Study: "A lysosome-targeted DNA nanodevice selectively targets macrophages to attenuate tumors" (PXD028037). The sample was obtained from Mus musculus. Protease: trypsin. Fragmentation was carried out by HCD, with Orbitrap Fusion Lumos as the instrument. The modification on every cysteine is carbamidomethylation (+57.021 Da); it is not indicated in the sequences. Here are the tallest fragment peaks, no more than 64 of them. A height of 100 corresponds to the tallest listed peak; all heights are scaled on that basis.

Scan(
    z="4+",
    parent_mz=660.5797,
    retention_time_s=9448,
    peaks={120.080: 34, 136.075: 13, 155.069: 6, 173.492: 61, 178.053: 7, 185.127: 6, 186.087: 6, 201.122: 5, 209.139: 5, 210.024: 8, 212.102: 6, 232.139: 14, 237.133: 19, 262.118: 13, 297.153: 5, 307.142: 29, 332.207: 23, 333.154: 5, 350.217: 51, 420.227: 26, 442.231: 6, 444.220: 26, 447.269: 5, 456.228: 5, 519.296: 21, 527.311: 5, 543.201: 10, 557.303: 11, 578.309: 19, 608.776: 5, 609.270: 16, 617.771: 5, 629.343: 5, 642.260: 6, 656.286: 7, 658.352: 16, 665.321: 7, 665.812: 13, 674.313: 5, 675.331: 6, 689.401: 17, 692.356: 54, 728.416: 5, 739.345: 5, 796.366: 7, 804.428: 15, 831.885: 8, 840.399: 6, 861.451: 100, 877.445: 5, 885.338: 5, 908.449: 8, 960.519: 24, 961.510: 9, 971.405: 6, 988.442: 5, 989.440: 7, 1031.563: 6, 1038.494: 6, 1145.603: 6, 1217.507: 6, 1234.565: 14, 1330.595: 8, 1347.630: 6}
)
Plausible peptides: {"HVIPMNPNTDDLFNAVGDGIVLCK": "very strong"}
Modified residues: only the fixed ones | Calculated mass: 2638.2883 Da | Precursor mass error: +0.5 ppm | Matched intensity: 71% | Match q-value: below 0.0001 | From protein: Plastin-2 (Lcp1, Q61233) | Protein's organism: Mus musculus
Peaks accounted for:
m/z 307.142: y2 +CK
m/z 420.227: y3 +L
m/z 519.296: y4 +V
m/z 689.401: y6 +GI
m/z 804.428: y7 +D
m/z 861.451: y8 +G
m/z 960.519: y9 +V
m/z 1031.563: y10 +A
m/z 1145.603: y11 +N
m/z 237.133: b2 +HV
m/z 350.217: b3 +I
m/z 447.269: b4 +P
m/z 578.309: b5 +M
m/z 692.356: b6 +N
m/z 1234.565: b11
m/z 617.771: b11++
m/z 1347.630: b12 +L
m/z 674.313: b12++
m/z 840.399: b15++ +FNA
m/z 332.207: b3-H2O
m/z 675.331: b6-NH3
m/z 1217.507: b11-NH3
m/z 608.776: b11-H2O++
m/z 609.270: b11-NH3++
m/z 1330.595: b12-NH3
m/z 665.321: b12-H2O++
m/z 665.812: b12-NH3++
m/z 739.345: b13-NH3++
m/z 796.366: b14-NH3++
m/z 831.885: b15-NH3++
m/z 209.139: a2
m/z 186.087: int NA
m/z 212.102: int NP
m/z 262.118: int FN
m/z 333.154: int FNA
m/z 456.228: int IPMN
m/z 543.201: int PNTDD
m/z 656.286: int PNTDDL
m/z 120.080: imm F
Likely interfering peptide: LALETTVLVESYTLPDGR (3+), giving b2 185.127, y2 232.139, y4 444.220, y5 557.303, y6 658.352, b7 728.416, y8 908.449